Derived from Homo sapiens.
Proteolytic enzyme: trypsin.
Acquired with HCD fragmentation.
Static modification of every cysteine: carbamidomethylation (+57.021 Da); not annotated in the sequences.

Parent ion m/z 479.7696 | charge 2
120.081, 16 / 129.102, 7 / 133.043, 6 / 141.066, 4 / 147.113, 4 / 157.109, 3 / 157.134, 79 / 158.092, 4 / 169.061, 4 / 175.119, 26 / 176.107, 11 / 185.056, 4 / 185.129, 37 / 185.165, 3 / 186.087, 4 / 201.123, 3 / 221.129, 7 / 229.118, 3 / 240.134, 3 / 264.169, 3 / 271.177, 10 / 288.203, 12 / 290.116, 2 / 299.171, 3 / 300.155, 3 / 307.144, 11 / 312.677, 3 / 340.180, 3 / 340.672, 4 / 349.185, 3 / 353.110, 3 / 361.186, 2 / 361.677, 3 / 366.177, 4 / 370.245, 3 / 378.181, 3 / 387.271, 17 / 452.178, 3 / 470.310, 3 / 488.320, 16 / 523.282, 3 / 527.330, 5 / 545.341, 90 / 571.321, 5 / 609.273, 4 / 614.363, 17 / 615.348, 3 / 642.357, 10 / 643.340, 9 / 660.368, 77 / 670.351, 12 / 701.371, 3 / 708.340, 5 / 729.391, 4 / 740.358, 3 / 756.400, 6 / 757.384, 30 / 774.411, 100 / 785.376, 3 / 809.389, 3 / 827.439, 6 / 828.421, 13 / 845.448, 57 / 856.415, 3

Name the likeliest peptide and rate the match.
LANN[Deamidated]GTVLR
Reliability: confident

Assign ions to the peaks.
y1-H2O (157.109); a2 (157.134); y1-NH3 (158.092); y1 (175.119); b2 (185.129); int AN (186.087); int TV (201.123); y5-H2O^2+ (264.169); a3 (271.177); y2 (288.203); b3 (299.171); y3-NH3 (370.245); y3 (387.271); y4-H2O (470.310); y4 (488.320); y5-H2O (527.330); y5 (545.341); y6-H2O (642.357); y6-NH3 (643.340); y6 (660.368); y7-H2O (756.400); y7-NH3 (757.384); y7 (774.411); y8-H2O (827.439); y8-NH3 (828.421); y8 (845.448)